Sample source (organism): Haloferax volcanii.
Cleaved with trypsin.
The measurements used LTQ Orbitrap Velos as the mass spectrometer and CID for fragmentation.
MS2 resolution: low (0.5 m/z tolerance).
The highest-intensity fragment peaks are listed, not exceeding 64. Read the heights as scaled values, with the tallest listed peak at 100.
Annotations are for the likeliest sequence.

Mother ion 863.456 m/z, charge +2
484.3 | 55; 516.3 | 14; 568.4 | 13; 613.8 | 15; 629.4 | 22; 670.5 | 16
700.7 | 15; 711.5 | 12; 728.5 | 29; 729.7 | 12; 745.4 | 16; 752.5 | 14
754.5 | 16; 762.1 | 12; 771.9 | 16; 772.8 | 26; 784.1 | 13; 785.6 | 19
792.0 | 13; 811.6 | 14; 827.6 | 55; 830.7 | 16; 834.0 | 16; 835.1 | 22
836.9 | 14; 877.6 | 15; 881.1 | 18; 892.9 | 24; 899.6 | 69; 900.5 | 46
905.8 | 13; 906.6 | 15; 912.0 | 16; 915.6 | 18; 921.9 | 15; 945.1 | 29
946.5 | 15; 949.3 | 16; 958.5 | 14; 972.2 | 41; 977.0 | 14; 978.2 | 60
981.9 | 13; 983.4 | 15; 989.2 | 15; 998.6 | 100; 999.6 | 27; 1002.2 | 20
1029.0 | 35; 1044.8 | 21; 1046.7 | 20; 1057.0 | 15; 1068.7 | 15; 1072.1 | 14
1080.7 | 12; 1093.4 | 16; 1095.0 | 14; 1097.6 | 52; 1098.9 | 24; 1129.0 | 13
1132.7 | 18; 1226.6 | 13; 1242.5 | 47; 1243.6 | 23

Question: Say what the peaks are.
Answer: 484.3 [y4] | 670.5 [y6 +GE] | 785.6 [y7 +D] | 899.6 [y8 +N] | 998.6 [y9 +V] | 1097.6 [y10 +V] | 516.3 [b5] | 629.4 [b6 +L] | 728.5 [b7 +V] | 827.6 [b8 +V] | 1242.5 [b12] | 729.7 [b7 iso1] | 900.5 [y8 iso1] | 999.6 [y9 iso1] | 1243.6 [b12 iso1]

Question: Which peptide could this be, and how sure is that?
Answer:
1. ADLDTLVVNDGEPIVR - 0.99

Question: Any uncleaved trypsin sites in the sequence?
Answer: Missed cleavages: none.